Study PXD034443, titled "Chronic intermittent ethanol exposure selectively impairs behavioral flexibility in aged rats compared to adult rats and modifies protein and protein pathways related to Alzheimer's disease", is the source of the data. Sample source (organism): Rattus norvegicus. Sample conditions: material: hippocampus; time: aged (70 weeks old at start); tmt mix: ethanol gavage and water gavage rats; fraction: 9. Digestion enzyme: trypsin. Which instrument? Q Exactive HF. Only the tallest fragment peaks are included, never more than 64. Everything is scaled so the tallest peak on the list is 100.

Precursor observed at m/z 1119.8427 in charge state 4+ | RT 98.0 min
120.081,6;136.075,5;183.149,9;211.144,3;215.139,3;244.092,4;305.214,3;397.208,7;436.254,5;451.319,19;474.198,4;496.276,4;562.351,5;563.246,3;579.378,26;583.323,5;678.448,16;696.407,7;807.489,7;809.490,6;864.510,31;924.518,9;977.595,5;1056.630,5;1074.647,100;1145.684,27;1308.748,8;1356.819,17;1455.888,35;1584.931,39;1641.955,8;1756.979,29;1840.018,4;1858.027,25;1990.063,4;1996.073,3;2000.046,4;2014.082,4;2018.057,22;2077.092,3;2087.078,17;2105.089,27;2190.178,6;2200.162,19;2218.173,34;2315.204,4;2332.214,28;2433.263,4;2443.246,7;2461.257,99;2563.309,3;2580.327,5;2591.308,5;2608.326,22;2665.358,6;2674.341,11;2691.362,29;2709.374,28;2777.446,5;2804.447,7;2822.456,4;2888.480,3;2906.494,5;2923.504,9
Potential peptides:
1. [+304.2071]-MFILDK[+304.2071]VEGDTC[+57.0215]SLNEFTITGSTYAPIGEVQK[+304.2071] | high
Molecular formula: C181[13C]21H322N40[15N]6O62S2
Monoisotopic mass: 4475.3426 Da
Error: -0.2 ppm
Intensity explained: 96%
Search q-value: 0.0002
Observed mass: 4475.342 Da
Order not fixed by the main ion series: G21-T23
Peak assignments: y7 (1074.647), b16 (2461.257), b8 (1584.931), b7 (1455.888), b14 (2218.173), y5 (864.510), b10 (1756.979), b18-H2O (2691.362), b15 (2332.214), b18 (2709.374), y8 (1145.684), b13 (2105.089), y2 (579.378), b11 (1858.027), b12 (2018.057), b17 (2608.326), y1 (451.319), b14-H2O (2200.162), b6 (1356.819), b13-H2O (2087.078), y3 (678.448), int(PI-CO) (183.149), b20 (2923.504), b5 (924.518), b9 (1641.955), y9 (1308.748), b3 (696.407), int(PIGE) (397.208), y4 (807.489), b19-H2O (2804.447), b16-H2O (2443.246), Imm-F (120.081), a14 (2190.178), b4 (809.490), b20-NH3 (2906.494), Imm-Y (136.075), y7-H2O (1056.630), b2 (583.323), y2-NH3 (562.351), y6 (977.595), b1 (436.254), a17 (2580.327), b17-NH3 (2591.308), a16 (2433.263), b15-NH3 (2315.204), b12-H2O (2000.046), int(NE) (244.092), a12 (1990.063), b19 (2822.456), b11-H2O (1840.018), int(PIGEV) (496.276), intact tag (305.214), int(PI) (211.144), a13 (2077.092), int(TI) (215.139)